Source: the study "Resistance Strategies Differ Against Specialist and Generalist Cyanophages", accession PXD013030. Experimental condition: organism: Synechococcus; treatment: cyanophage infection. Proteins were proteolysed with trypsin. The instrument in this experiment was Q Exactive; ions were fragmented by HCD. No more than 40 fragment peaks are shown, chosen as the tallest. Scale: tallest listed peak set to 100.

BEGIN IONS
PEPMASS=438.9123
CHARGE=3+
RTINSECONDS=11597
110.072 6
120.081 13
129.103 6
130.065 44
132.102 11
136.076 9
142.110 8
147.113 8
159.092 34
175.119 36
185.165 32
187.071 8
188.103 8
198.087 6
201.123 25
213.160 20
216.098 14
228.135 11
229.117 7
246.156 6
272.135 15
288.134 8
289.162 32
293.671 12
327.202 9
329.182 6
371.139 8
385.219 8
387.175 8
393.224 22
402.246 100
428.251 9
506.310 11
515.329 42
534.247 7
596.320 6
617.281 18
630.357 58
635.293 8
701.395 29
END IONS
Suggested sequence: VLNTWADILNR
Estimated probability: 50%
Other possibilities: VINTWADIINR (50%)
I/L variants: identical fragment masses.
Precursor neutral mass: 1313.715 Da
Matched peaks for the first candidate: {"175.12": "y1", "289.16": "y2", "402.25": "y3", "515.33": "y4", "630.36": "y5", "701.40": "y6", "213.16": "b2", "327.20": "b3", "428.25": "b4", "272.14": "y2-NH3", "385.22": "y3-NH3", "596.32": "b5-H2O", "185.17": "a2", "187.07": "int(AD)", "188.10": "int(NT-CO)", "198.09": "int(NT-H2O)", "201.12": "int(DI-CO)", "216.10": "int(NT)", "228.14": "int(LN)", "229.12": "int(DI)", "288.13": "int(TW)", "329.18": "int(LNT)", "159.09": "W immonium"}